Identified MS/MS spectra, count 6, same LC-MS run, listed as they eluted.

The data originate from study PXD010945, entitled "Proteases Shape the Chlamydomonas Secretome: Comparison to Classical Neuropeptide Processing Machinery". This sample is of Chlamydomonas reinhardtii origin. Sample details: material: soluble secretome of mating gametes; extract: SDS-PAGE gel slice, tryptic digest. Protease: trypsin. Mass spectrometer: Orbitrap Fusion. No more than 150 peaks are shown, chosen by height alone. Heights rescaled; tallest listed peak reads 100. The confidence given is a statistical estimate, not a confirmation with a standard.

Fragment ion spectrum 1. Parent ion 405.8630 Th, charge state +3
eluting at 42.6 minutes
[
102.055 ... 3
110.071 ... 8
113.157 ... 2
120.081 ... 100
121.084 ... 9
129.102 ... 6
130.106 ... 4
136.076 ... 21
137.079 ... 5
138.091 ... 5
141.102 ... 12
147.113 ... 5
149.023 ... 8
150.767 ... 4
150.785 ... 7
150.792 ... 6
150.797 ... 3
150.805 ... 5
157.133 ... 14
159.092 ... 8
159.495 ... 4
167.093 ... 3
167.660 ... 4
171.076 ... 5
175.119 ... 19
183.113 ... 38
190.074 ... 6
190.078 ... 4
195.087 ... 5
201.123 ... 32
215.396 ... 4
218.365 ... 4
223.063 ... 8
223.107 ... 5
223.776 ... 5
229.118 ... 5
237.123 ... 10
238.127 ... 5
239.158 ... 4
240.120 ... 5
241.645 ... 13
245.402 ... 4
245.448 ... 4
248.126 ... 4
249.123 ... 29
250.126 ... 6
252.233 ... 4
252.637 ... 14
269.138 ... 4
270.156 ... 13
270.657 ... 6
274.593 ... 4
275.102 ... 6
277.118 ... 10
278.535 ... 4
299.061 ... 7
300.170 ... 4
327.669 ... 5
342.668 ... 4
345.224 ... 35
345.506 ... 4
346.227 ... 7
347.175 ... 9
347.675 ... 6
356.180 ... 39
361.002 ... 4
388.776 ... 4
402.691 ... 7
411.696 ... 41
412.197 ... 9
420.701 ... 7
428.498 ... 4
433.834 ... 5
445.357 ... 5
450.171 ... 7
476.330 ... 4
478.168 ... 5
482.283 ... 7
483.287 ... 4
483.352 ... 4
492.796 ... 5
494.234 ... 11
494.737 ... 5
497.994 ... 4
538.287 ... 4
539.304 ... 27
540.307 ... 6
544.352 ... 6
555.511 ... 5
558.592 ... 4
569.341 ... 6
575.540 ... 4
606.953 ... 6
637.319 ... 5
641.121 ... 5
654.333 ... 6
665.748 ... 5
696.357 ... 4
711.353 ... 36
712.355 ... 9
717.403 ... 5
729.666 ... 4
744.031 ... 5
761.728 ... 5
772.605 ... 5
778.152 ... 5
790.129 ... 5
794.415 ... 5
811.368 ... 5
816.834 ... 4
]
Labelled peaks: y1+ at 175.12; y3+ at 345.22; y4+ at 482.28; y4++ at 241.65; y5+ at 539.30; y5++ at 270.16; y6+ at 654.33; y6++ at 327.67; y7+ at 711.35; y7++ at 356.18; y8++ at 420.70; y9++ at 494.23; b2+ at 229.12; y7-H2O++ at 347.18; y8-H2O++ at 411.70; a1+ at 102.06; a2+ at 201.12; int(GH-CO) at 167.09; int(GH) at 195.09; int(FE-CO) at 249.12; int(FE) at 277.12; immonium H at 110.07; immonium F at 120.08; immonium F isotope at 121.08; int(FE-CO) isotope at 250.13; y5++ isotope at 270.66; y3+ isotope at 346.23; y7-H2O++ isotope at 347.68; y8-H2O++ isotope at 412.20; y4+ isotope at 483.29; y9++ isotope at 494.74; y5+ isotope at 540.31; y7+ isotope at 712.36
Proposed peptide: EVFEGDGHGLR (0.99)
Mass error: -0.7 ppm; Share of listed intensity explained: 54%; Protein match: protein-serine/threonine phosphatase (CHLRE_09g410600v5, A8J4N7); Taxon: Chlamydomonas reinhardtii

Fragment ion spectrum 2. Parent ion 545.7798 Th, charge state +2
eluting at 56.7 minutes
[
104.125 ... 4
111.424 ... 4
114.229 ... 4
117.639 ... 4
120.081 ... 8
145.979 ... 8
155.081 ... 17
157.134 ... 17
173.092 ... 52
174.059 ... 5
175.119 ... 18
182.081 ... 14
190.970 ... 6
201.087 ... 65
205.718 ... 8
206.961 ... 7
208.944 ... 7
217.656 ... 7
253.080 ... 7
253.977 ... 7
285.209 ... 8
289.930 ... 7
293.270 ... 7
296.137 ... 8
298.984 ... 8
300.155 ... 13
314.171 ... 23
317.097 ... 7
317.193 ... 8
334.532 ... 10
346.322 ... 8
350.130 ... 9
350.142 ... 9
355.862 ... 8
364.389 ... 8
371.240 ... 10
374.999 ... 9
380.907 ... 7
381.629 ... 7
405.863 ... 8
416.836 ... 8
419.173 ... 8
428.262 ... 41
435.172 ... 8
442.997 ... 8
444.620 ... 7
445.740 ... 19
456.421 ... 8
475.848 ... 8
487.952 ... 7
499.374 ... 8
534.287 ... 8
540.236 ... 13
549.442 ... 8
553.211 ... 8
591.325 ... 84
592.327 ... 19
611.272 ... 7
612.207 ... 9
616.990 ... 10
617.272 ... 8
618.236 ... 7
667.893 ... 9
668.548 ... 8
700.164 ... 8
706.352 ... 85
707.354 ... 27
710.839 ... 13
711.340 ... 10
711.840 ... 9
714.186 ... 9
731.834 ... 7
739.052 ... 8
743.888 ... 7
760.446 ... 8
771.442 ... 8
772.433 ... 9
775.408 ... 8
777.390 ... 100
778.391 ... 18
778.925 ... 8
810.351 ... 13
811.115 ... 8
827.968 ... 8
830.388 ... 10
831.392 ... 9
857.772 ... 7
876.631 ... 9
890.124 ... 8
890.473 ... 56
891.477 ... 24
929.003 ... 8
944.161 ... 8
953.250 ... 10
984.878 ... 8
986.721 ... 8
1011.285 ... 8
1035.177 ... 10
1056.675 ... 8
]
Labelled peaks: y1+ at 175.12; y3+ at 371.24; y4+ at 428.26; y5+ at 591.33; y6+ at 706.35; y7+ at 777.39; y8+ at 890.47; y8++ at 445.74; b2+ at 201.09; b3+ at 314.17; a2+ at 173.09; int(GP) at 155.08; int(LAD) at 300.16; y5+ isotope at 592.33; y6+ isotope at 707.35; y7+ isotope at 778.39; y8+ isotope at 891.48
Proposed peptide: AELADYGPVR (0.99)
Mass error: -0.4 ppm; Share of listed intensity explained: 50%; Protein match: proline--tRNA ligase (CHLRE_09g406200v5, A0A2K3DFA0); Taxon: Chlamydomonas reinhardtii

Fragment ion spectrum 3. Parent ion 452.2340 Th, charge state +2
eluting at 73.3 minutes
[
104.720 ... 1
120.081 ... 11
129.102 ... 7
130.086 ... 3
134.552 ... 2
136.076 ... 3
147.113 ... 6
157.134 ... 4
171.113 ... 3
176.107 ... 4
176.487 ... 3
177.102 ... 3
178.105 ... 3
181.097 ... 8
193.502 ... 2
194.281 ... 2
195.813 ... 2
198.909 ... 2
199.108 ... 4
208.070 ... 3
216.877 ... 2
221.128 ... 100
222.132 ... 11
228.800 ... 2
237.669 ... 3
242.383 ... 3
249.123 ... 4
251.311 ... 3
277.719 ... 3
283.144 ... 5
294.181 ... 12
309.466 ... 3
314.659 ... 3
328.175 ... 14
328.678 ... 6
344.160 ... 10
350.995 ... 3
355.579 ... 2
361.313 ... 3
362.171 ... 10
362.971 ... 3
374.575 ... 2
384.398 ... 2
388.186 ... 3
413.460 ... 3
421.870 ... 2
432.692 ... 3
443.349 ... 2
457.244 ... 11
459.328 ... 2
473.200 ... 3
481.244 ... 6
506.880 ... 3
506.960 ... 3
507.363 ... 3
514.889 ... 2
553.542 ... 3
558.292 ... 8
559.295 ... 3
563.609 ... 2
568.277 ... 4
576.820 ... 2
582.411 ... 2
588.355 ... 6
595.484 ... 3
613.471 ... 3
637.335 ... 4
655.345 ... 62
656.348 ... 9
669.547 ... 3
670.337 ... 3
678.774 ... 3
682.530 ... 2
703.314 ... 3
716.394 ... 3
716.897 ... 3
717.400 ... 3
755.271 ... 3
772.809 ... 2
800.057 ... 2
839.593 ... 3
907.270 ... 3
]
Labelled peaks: y1+ at 147.11; y2+ at 294.18; y3+ at 457.24; y4+ at 558.29; y5+ at 655.35; y5++ at 328.18; b2+ at 249.12; y1-H2O+ at 129.10; y1-NH3+ at 130.09; y5-H2O+ at 637.34; a2+ at 221.13; int(PT-CO) at 171.11; int(PT-H2O) at 181.10; int(PT) at 199.11; int(PTY-H2O) at 344.16; int(PTY) at 362.17; immonium F at 120.08; immonium Y at 136.08; a2+ isotope at 222.13; y5++ isotope at 328.68; y4+ isotope at 559.30; y5+ isotope at 656.35
Proposed peptide: TFPTYFK (0.99)
Mass error: -0.4 ppm; Share of listed intensity explained: 65%; Protein match: 3-phosphoshikimate 1-carboxyvinyltransferase (CHLRE_03g181300v5, A8JH48); Taxon: Chlamydomonas reinhardtii

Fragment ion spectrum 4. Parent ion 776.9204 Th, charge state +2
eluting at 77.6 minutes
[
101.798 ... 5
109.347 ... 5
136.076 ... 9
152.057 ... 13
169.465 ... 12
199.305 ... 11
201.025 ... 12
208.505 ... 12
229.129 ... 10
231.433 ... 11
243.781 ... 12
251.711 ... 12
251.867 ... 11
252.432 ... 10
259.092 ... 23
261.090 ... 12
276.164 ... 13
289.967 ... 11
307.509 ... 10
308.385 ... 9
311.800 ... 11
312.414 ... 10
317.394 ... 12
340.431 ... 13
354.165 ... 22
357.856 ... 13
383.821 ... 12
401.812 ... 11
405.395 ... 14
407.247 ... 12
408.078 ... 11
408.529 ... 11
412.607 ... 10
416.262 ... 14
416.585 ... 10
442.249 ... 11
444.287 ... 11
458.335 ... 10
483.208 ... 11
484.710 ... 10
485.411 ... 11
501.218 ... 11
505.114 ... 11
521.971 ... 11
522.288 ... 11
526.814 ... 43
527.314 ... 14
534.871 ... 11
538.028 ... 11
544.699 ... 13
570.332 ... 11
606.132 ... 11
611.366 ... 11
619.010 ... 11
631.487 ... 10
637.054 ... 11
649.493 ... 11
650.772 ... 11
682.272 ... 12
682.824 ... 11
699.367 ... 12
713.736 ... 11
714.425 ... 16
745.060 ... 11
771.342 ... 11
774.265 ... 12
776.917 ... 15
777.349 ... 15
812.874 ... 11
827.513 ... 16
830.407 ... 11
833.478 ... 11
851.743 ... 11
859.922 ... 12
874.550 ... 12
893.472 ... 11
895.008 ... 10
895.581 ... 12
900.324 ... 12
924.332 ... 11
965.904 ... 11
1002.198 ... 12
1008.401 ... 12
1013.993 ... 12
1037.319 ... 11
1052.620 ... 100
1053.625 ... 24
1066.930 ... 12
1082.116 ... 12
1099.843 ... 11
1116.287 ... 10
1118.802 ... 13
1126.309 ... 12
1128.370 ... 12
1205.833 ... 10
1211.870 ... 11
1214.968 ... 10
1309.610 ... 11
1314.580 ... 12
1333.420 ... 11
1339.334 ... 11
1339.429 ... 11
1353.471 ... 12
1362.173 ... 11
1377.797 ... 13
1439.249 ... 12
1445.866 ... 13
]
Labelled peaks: y4+ at 416.26; y7+ at 714.43; y8+ at 827.51; y10+ at 1052.62; y10++ at 526.81; b2+ at 259.09; b4+ at 501.22; y2-NH3+ at 229.13; b3-H2O+ at 354.17; b4-H2O+ at 483.21; precursor++ at 776.92; y10++ isotope at 527.31; y10+ isotope at 1053.63
Proposed peptide: EELEPQIQAVAVAR (0.90)
Mass error: +0.4 ppm; Share of listed intensity explained: 23%

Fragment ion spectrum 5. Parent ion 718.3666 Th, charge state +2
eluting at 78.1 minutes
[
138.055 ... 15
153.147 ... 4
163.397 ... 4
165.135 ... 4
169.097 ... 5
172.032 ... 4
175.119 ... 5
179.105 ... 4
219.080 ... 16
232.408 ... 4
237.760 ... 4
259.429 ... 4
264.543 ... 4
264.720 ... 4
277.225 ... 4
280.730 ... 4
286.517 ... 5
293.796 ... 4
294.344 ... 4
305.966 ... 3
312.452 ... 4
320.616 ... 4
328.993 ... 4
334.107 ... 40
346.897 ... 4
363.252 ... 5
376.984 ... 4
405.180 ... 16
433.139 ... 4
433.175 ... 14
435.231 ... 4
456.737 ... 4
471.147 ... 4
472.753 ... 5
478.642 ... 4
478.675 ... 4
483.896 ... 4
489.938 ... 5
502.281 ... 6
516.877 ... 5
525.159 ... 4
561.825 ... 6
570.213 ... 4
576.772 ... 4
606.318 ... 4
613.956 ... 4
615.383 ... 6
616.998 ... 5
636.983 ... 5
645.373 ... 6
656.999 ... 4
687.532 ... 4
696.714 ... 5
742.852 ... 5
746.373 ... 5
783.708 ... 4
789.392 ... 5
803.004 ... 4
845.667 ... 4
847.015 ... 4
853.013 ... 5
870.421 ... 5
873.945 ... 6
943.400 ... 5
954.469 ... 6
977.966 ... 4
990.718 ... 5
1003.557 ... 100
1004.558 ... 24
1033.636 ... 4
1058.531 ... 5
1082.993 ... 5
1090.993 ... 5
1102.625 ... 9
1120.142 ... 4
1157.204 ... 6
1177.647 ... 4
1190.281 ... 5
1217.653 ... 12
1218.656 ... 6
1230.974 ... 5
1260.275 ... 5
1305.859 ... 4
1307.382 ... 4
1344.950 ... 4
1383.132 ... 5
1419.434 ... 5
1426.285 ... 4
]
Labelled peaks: y1+ at 175.12; y5+ at 615.38; y8+ at 1003.56; y8++ at 502.28; y9+ at 1102.63; y10+ at 1217.65; b2+ at 219.08; b3+ at 334.11; b4+ at 433.18; a4+ at 405.18; y8+ isotope at 1004.56; y10+ isotope at 1218.66
Proposed peptide: AM(+15.99)DVPYQVELVR (0.90)
Mass error: +0.7 ppm; Share of listed intensity explained: 42%; Protein match: UspA domain-containing protein (CHLRE_12g542350v5, A8IXZ2); Taxon: Chlamydomonas reinhardtii

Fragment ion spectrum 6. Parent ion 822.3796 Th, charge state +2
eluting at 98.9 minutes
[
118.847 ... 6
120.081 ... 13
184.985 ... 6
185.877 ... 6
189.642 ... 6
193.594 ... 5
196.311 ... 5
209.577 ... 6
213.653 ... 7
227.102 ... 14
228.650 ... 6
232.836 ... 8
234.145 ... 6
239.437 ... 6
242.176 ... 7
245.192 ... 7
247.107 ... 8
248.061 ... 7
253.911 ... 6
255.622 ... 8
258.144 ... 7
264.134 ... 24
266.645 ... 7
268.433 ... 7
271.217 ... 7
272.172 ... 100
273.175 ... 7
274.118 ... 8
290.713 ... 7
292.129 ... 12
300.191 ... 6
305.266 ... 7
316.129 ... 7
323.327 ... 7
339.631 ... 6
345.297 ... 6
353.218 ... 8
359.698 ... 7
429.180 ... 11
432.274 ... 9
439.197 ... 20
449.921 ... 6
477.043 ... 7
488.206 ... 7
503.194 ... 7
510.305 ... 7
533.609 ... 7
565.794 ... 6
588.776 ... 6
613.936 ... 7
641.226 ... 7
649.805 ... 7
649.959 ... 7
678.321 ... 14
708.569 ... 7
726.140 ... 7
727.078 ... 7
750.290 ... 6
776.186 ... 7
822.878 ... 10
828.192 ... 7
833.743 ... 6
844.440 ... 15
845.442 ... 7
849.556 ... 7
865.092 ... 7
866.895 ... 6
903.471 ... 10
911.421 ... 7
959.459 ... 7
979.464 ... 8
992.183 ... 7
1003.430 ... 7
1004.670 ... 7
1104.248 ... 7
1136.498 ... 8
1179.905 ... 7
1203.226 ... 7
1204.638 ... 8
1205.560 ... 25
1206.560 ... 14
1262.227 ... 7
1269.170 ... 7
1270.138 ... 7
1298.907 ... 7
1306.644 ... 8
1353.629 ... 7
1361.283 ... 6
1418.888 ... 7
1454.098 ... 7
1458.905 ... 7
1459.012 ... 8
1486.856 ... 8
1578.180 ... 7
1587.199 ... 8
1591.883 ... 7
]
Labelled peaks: y2+ at 272.17; y6+ at 678.32; y9+ at 979.46; y11+ at 1205.56; b2+ at 292.13; b3+ at 439.20; b2-H2O+ at 274.12; a2+ at 264.13; int(PEMA) at 429.18; immonium F at 120.08; y2+ isotope at 273.18; y11+ isotope at 1206.56
Proposed peptide: QYFPEMAVGFSDPR (0.90)
Mass error: -0.2 ppm; Share of listed intensity explained: 30%; Protein match: spermidine synthase (CHLRE_12g558450v5, A8JGX0); Taxon: Chlamydomonas reinhardtii